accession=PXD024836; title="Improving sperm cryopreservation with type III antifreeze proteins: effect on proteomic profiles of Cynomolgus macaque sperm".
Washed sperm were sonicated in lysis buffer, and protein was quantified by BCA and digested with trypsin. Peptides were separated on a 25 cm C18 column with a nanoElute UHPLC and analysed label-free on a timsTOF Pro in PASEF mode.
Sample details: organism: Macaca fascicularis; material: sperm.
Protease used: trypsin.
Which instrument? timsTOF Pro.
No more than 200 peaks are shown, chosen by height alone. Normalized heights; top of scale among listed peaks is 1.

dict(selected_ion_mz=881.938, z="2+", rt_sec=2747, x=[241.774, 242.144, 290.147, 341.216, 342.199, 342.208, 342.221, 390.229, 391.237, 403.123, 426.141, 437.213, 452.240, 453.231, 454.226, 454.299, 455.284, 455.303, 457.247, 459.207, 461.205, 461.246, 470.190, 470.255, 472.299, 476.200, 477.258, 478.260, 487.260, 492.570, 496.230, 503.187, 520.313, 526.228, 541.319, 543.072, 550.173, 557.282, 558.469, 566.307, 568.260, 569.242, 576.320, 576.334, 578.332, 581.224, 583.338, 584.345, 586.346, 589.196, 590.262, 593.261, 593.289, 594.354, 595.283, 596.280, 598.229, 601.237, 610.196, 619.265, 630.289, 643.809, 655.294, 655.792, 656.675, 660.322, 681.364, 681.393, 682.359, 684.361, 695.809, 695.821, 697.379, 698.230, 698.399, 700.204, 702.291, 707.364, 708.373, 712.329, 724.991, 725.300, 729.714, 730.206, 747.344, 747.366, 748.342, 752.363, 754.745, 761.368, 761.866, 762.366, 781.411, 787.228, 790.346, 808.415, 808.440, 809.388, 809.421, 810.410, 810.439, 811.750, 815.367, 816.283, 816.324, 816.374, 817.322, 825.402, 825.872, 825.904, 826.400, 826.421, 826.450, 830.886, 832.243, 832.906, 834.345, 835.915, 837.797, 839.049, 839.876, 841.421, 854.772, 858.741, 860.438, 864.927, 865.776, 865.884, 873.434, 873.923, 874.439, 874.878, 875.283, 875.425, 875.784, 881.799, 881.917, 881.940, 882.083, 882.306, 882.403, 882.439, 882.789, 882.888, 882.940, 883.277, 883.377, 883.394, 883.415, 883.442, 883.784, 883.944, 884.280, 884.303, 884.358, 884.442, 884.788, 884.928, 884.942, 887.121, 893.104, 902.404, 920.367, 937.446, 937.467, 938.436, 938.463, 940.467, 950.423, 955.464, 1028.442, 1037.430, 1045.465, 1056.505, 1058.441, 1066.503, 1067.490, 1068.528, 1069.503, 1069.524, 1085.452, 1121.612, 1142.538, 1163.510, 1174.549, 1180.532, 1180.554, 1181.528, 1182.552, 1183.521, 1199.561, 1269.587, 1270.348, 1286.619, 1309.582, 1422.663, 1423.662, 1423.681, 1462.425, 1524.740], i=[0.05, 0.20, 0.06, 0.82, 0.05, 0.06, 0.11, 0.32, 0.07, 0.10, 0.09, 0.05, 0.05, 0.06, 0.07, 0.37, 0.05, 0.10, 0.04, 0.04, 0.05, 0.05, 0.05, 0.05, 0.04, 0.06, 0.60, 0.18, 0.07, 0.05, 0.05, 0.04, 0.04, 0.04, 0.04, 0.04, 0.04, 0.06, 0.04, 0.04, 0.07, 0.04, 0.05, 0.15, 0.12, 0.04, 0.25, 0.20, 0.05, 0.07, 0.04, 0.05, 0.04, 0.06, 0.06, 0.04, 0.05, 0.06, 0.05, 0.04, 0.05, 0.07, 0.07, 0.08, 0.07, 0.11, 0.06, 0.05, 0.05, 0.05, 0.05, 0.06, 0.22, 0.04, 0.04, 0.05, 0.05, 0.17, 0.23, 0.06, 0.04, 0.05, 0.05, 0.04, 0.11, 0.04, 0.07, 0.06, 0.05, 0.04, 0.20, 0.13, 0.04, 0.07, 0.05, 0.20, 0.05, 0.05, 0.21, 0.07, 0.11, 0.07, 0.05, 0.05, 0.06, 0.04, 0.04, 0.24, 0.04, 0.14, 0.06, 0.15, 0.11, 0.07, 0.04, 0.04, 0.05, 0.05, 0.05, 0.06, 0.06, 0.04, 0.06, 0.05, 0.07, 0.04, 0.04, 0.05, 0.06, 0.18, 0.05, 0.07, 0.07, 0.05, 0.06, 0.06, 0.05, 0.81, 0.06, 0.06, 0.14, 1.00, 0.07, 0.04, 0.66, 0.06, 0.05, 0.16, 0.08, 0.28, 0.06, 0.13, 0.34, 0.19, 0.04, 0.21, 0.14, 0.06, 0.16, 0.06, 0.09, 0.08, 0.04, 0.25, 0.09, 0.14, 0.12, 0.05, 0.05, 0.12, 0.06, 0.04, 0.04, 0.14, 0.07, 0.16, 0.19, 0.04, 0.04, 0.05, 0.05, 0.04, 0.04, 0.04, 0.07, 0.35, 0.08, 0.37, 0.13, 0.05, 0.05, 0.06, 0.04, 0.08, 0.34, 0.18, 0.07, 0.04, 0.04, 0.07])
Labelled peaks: 390.229 y4 | 477.258 y5 +S | 576.334 y6 +V | 707.364 y7 +M | 808.415 y8 +T | 937.467 y9 +E | 1066.503 y10 +E | 1180.554 y11 +N | 1309.582 y12 +E | 655.294 y12^2 | 1422.663 y13 +L | 761.368 y14^2 +V | 825.402 y15^2 +Q | 242.144 b2 +LQ | 341.216 b3 +V | 454.299 b4 +L | 583.338 b5 +E | 697.379 b6 +N | 826.421 b7 +E | 955.464 b8 +E | 1056.505 b9 +T | 1286.619 b11 +MV | 1163.510 y11-17 | 752.363 y14-18^2 | 566.307 b5-17 | 809.388 b7-17 | 937.446 b8-18 | 938.436 b8-17 | 1269.587 b11-17 | 873.434 precursor-17^2 | 881.940 precursor^2 | 342.199 internal-VLE | 461.205 internal-ETMV | 470.255 internal-QVLE | 342.221 b3 iso1 | 455.303 b4 iso1 | 478.260 y5 iso1 | 584.345 b5 iso1 | 655.792 y12^2 iso1 | 825.904 y15^2 iso1 | 826.400 y15^2 iso2 | 1423.662 y13 iso1
Suggested sequence: LQVLENEETMVSSVGK - 99%
Molecular formula: C74H127N19O28S
Calculated monoisotopic mass: 1761.8819 Da
Backbone bonds with an ion: 12 of 15
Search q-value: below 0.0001